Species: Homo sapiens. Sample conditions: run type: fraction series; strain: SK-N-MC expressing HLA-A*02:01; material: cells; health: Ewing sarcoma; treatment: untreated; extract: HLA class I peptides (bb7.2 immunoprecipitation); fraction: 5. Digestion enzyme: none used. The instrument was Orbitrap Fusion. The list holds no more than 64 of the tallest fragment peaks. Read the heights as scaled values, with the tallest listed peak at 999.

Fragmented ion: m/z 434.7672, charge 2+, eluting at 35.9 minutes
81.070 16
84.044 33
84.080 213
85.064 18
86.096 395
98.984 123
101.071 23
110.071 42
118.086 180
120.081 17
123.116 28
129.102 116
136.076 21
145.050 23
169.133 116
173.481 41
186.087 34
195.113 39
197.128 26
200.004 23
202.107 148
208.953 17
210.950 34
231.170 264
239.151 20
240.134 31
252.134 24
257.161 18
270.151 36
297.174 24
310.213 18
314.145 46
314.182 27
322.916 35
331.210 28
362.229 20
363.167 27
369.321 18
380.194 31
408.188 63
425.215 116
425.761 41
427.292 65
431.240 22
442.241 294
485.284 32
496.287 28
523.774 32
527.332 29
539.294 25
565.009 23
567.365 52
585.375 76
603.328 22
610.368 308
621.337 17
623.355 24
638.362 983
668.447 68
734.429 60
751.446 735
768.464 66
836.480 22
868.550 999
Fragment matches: y1 118.086; y2 231.170; y4 427.292; b2 257.161; b3 314.182; b4 442.241; b5 539.294; b5^2+ 270.151; b6 638.362; b7 751.446; b2-H2O 239.151; b2-NH3 240.134; b4-NH3 425.215; b6-NH3 621.337; a6 610.368; precursor-H2O^2+ 425.761; int(PV-CO) 169.133; int(QG) 186.087; int(PV) 197.128; int(PVL) 310.213; int(QGQ) 314.145; imm Q-NH3 84.044; imm K-NH3 84.080; imm L/I 86.096; imm Q 101.071
Proposed peptide: KQGQPVLV
Probability: 0.99
Could also be: none close
Formula: C39H69N11O11 | Explained intensity: 62% | Cleavages seen: 6 of 7 | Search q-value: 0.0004 | From protein: Lysine-specific demethylase 3B (KDM3B, Q7LBC6) | Protein positions: 1410-1417 | Stretches of unproven order: K1-Q2